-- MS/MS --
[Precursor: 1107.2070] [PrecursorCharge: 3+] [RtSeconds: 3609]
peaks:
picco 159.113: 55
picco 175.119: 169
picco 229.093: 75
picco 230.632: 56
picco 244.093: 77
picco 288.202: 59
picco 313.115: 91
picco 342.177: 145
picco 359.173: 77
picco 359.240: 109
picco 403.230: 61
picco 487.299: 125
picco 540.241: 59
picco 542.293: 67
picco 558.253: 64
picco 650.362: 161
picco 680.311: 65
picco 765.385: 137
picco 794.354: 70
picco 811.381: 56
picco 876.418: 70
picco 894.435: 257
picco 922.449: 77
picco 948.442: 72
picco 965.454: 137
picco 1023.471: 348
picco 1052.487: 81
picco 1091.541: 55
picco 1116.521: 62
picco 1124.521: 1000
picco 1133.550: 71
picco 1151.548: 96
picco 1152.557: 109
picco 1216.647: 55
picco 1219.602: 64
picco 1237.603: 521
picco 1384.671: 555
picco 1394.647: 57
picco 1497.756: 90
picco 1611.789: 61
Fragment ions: 1124.52 is y9, 1384.67 is y11, 1237.60 is y10, 1023.47 is y8, 894.44 is y7, 175.12 is y1, 650.36 is y5, 342.18 is internal-VQN, 965.45 is b8, 765.39 is y6, 487.30 is y4, 1152.56 is b10 13C, 359.24 is y3, 1151.55 is b10, 1497.76 is y12, 1052.49 is b9, 244.09 is internal-NE, 229.09 is internal-NN, 1133.55 is b10-H2O, 876.42 is y7-H2O, 794.35 is b7, 680.31 is b6, 1219.60 is y10-H2O, 1611.79 is y13, 288.20 is y2, 1394.65 is b12, 159.11 is a2
Leading candidate: SVQNHNNK(+43.01)SVNESLNNLFITEEDYQALR (highly likely); (+43.01)-SVQNHNNKSVNESLNNLFITEEDYQALR (less likely)
These differ only in where the modification sits.
PTMs: carbamylation on K8 | Chemical formula: C140H219N43O51 | Error: +3.8 ppm | Source protein: Clathrin heavy chain 1 (CLTC, Q00610) | Residues: 1454-1481 | Organism: Homo sapiens | Order not fixed by the main ion series: S1-N6, N11-E12, S13-N15

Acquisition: Species sampled: Homo sapiens. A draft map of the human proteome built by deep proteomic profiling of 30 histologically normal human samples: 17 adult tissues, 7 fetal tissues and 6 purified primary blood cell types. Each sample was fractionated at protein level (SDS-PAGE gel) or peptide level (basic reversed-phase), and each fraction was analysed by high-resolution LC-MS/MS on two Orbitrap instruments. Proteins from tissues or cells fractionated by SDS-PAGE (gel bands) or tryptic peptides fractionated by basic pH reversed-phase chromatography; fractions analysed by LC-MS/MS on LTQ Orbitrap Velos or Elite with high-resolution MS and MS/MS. Sample conditions: clinical group: histologically normal; time: adult; material: CD4+ T cells; extract: SDS-PAGE gel protein fractionation; method: gel fractionation, LTQ Orbitrap Velos; fraction: 37. Proteolysis: trypsin. Dissociation method: HCD.